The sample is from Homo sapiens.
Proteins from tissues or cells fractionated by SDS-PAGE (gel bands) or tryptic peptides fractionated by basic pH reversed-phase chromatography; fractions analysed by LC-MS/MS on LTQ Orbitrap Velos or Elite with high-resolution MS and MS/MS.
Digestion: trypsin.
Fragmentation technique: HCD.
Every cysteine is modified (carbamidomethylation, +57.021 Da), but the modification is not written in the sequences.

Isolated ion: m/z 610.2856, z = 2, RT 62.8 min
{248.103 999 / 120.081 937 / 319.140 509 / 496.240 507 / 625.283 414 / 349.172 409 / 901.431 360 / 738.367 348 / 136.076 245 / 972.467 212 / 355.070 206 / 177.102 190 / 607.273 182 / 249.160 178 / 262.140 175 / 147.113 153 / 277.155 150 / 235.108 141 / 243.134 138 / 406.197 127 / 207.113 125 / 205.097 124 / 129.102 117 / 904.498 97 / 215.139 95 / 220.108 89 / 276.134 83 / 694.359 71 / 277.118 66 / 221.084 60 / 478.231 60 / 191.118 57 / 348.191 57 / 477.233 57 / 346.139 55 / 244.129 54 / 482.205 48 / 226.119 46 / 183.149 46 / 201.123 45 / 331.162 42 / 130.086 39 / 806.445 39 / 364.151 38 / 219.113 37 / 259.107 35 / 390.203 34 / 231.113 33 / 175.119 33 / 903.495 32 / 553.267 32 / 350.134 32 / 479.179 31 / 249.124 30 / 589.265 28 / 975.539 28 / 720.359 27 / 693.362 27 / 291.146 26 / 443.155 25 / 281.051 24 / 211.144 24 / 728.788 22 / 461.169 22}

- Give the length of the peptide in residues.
  Peptide length = 10 residues.

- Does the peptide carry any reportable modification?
  Yes, namely carbamylation on the N-terminus.

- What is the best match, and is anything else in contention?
  (carb)-GFAYIEFSDK, probability 99%

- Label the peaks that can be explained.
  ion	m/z
y_1 +K	147.113
y_2 +D	262.140
y_3 +S	349.172
y_4 +F	496.240
y_5 +E	625.283
y_6 +I	738.367
y_7 +Y	901.431
y_8 +A	972.467
b_2 +(carb)-GF	248.103
b_3 +A	319.140
b_4 +Y	482.205
y_1-H2O	129.102
y_1-NH3	130.086
y_2-H2O	244.129
y_3-H2O	331.162
y_4-H2O	478.231
y_5-H2O	607.273
y_6-H2O	720.359
a_2	220.108
a_3	291.146
int. FA-CO	191.118
int. AY-CO	207.113
int. IE-CO	215.139
int. FA	219.113
int. AY	235.108
int. IE	243.134
int. EF-CO	249.124
int. YI-CO	249.160
int. EF-H2O	259.107
int. EF	277.118
int. YI	277.155
int. EFS-H2O	346.139
int. AYI	348.191
int. FSD	350.134
int. EFS	364.151
int. IEF	390.203
int. YIE	406.197
int. AYIE	477.233
int. EFSD	479.179
int. YIEF	553.267
imm F	120.081
imm Y	136.076

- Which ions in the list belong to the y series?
  y1, y2, y3, y4, y5, y6, y7 and y8.